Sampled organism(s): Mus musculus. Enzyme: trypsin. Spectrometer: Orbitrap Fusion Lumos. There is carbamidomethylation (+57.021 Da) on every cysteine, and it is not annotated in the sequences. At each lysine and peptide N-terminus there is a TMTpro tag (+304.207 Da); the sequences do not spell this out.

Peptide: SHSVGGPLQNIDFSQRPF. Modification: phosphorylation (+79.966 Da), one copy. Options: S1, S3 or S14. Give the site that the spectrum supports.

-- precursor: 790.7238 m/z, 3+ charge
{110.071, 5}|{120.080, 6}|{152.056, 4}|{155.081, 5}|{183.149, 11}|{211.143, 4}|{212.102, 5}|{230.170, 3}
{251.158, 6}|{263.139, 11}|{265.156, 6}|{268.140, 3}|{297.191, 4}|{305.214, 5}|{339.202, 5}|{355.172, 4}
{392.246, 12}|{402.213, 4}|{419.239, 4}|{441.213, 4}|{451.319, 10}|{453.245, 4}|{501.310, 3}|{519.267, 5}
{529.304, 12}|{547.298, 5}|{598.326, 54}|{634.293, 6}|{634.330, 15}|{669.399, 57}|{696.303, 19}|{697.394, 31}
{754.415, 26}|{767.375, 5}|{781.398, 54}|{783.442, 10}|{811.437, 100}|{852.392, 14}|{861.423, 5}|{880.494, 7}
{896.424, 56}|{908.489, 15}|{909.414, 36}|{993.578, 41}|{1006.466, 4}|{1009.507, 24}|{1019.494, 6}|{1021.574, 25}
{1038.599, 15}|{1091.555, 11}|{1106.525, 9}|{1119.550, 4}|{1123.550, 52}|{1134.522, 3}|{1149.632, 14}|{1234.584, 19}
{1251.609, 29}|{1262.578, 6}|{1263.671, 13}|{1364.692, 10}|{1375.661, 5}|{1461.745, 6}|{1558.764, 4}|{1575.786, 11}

The location is S3: SHS[Phospho]VGGPLQNIDFSQRPF. The ion evidence from b_2(2+) at 265.156, b_1 at 392.246 and b_2 at 529.304 matches a modified S3 and not a modification on S1. Fits S3, not S14: y_6 at 781.398, y_7 at 896.424 and y_9 at 1123.550.

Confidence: secure, 99%
Annotated peaks: 263.14 is y_2 | 419.24 is y_3 | 547.30 is y_4 | 634.33 is y_5 | 781.40 is y_6 | 896.42 is y_7 | 1009.51 is y_8 | 1123.55 is y_9 | 1251.61 is y_10 | 1364.69 is y_11 | 1461.75 is y_12 | 1575.79 is y_14 | 392.25 is b_1 | 529.30 is b_2 | 265.16 is b_2(2+) | 696.30 is b_3 | 852.39 is b_5 | 909.41 is b_6 | 1006.47 is b_7 | 1119.55 is b_8 | 402.21 is y_3-NH3 | 1106.53 is y_9-NH3 | 1234.58 is y_10-NH3 | 1558.76 is y_14-NH3 | 598.33 is b_3-H3PO4 | 697.39 is b_4-H3PO4 | 754.42 is b_5-H3PO4 | 811.44 is b_6-H3PO4 | 908.49 is b_7-H3PO4 | 1021.57 is b_8-H3PO4 | 1149.63 is b_9-H3PO4 | 1263.67 is b_10-H3PO4 | 501.31 is a_2 | 1091.56 is a_8 | 155.08 is internal GP | 183.15 is internal PL-CO | 211.14 is internal PL | 212.10 is internal GGP | 339.20 is internal PLQ | 453.25 is internal PLQN | 519.27 is internal FSQR | 110.07 is imm(H) | 120.08 is imm(F) | 305.21 is whole tag